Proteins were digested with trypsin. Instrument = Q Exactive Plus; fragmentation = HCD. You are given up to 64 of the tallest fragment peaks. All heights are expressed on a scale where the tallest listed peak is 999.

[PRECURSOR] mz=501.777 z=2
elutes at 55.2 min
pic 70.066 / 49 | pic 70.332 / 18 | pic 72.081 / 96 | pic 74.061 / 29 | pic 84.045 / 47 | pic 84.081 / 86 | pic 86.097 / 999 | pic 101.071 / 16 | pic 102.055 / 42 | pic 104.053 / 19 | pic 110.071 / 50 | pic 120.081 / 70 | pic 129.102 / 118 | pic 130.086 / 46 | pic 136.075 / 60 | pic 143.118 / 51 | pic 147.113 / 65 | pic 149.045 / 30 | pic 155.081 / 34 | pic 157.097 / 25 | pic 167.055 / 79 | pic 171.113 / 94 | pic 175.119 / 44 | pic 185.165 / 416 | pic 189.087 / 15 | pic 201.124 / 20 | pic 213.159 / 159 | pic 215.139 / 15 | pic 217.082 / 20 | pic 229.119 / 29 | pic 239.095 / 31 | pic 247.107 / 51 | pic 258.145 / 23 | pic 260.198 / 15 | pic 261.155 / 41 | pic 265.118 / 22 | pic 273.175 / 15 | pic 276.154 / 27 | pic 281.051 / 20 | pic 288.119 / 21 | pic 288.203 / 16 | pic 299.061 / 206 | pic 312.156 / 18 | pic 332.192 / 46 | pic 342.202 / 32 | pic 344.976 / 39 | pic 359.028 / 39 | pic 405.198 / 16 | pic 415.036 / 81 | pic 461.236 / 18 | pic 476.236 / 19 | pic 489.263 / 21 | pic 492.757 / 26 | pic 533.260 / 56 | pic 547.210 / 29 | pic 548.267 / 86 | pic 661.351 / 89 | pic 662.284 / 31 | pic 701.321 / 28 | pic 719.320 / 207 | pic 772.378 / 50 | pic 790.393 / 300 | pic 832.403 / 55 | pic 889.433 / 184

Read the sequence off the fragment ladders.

Precursor m/z 501.777 at 2+ works out to 1001.539 Da neutral mass.

y series from the C-terminal end, starting value H2O + H+ (19.018):
y1 147.113: +128.095 = K
y2 261.155: +114.042 = N
y3 332.192: +71.037 = A
y4 461.236: +129.044 = E
y5 548.267: +87.031 = S
y6 661.351: +113.084 = L/I
y7 790.393: +129.042 = E
Taking the last y ion from MH+ leaves 212.15 = perhaps L/I + V (order unknown)

We read the b series from the N-terminus, starting from a proton (1.007):
b2 213.159: +212.152 = perhaps L/I + V (order unknown)
b3 342.202: +129.043 = E

Putting the steps together: <gap 212.152>ELSEANK. This is not a full sequence. Mass does not tell L from I, so L stands for either.

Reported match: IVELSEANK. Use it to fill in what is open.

212.152: IV, 212.152 by calculation
Its calculated mass is 1001.539 Da, and the precursor gives 1001.539.

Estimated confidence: near certain, 99%
Peak identities:
147.113  y1
261.155  y2
332.192  y3
461.236  y4
548.267  y5
661.351  y6
790.393  y7
213.159  b2
342.202  b3
129.102  y1-H2O
130.086  y1-NH3
772.378  y7-H2O
185.165  a2
189.087  internal SE-CO
201.124  internal LS
217.082  internal SE
229.119  internal VE
288.119  internal SEA
72.081  imm. V
84.045  imm. E-H2O
84.081  imm. K-NH3
86.097  imm. L/I
102.055  imm. E
Apparently also in the isolation window: LGLGEGAEEK, 2+, precursor 501.76. Ions: b2 171.113, y2 276.154, y3 405.198, y4 476.236, y7 719.320, y8 832.403